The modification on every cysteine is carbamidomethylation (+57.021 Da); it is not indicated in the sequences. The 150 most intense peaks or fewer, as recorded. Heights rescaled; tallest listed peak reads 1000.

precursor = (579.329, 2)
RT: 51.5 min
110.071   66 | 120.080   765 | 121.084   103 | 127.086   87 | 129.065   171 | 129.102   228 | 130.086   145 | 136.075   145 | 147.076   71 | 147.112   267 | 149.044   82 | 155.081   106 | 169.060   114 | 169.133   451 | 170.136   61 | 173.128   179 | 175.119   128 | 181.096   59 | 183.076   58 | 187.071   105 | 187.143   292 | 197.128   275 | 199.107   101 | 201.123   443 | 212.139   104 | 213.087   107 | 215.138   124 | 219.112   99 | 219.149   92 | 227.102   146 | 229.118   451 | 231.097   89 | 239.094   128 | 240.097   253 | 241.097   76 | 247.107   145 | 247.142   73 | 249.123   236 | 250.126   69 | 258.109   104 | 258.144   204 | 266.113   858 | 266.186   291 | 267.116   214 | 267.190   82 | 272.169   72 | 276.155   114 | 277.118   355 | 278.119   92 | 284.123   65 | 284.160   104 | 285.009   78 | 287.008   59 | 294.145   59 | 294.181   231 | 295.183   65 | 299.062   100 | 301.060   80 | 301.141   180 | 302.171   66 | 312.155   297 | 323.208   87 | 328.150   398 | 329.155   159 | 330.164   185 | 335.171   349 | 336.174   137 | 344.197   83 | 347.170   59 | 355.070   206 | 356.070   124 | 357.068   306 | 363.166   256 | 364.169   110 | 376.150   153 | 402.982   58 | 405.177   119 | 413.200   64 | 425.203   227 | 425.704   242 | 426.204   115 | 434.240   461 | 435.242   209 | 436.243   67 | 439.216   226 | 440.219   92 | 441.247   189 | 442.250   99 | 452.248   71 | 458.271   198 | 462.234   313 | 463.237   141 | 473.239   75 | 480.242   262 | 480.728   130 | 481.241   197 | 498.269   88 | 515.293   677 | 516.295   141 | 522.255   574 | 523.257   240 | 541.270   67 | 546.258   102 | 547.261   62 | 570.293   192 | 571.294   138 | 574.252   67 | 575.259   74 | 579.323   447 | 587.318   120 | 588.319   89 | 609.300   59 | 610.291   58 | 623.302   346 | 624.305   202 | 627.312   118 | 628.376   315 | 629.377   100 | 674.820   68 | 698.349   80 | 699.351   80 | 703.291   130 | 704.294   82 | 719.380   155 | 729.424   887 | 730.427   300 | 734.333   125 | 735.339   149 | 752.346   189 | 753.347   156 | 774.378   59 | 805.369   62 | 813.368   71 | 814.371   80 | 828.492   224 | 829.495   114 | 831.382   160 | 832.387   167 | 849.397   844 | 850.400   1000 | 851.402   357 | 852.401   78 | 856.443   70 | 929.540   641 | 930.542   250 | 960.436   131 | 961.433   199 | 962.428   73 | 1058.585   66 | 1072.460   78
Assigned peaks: y1 +R 175.119, y4 +PSV 458.271, y5 +G 515.293, y6 +L 628.376, y7 +T 729.424, y8 +V 828.492, y9 +T 929.540, y10 +E 1058.585, b2 +VE 229.118, b3 +T 330.164, y4-NH3 441.247, y5-NH3 498.269, b3-H2O 312.155, a2 201.123, a3 302.171, int(PSV) 284.160, y4-NH3 M+1 442.250, y5 M+1 516.295, y6 M+1 629.377, y7 M+1 730.427, y8 M+1 829.495, y9 M+1 930.542
Suggested sequence: VETVTLGPSVR (high)
PTMs: none
Elemental formula: C50H88N14O17
Share of listed intensity explained: 21%
Backbone bonds with an ion: 8 of 10
Protein: Small ribosomal subunit protein uS11y (RPS14B, Q9CAX6)
Protein positions: 11-21
Species: Arabidopsis thaliana
Observed mass: 1156.643 Da

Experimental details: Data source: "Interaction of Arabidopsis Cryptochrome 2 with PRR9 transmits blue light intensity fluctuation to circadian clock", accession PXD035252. Biological source: Arabidopsis thaliana. The sample: genotype: PRR9:PRR9-GFP transgenic; material: seedlings; treatment: blue light 40 µmol m-2 s-1; time: 5 h blue light from ZT0 (ZT5); medium: MS medium with 3% sucrose; extract: GFP-Trap immunoprecipitation of PRR9-GFP, on-bead trypsin digest. Digestion enzyme: trypsin. Mass spectrometer Orbitrap Fusion Lumos, fragmentation HCD.